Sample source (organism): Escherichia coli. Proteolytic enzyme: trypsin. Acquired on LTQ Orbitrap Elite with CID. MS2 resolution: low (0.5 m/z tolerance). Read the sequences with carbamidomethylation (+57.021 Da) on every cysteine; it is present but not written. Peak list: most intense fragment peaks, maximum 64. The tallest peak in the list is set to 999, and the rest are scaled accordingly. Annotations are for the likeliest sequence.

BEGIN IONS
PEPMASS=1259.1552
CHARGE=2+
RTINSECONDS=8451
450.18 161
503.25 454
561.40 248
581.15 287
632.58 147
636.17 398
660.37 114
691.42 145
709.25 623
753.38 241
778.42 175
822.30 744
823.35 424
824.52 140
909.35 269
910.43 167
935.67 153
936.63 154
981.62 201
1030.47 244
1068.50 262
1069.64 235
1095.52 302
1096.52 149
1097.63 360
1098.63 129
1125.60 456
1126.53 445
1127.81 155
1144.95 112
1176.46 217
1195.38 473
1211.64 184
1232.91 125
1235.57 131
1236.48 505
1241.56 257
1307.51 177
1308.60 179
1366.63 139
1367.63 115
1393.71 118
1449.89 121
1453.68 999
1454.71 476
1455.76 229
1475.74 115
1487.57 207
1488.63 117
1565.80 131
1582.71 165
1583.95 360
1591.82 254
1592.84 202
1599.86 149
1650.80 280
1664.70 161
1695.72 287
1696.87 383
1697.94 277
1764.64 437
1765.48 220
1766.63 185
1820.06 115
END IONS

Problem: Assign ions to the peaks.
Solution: [(561.40, "y4"), (660.37, "y5"), (981.62, "y8"), (1068.50, "y9"), (1125.60, "y10"), (1366.63, "y12"), (1453.68, "y13"), (1582.71, "y14"), (1695.72, "y15"), (1097.63, "y19++"), (581.15, "b5"), (709.25, "b6"), (822.30, "b7"), (935.67, "b8"), (1449.89, "b13"), (1235.57, "y11-H2O"), (691.42, "b6-H2O"), (1565.80, "a15 or y14-NH3"), (1367.63, "y12 isotope"), (1454.71, "y13 isotope")]

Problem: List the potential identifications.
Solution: [-17.0265]-QLVEQQILESIQGSGTYVKEER
ID confidence: confident
Other contenders: none found

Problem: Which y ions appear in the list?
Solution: y4, y5, y8, y9, y10, y12, y13, y14, y15 and y19.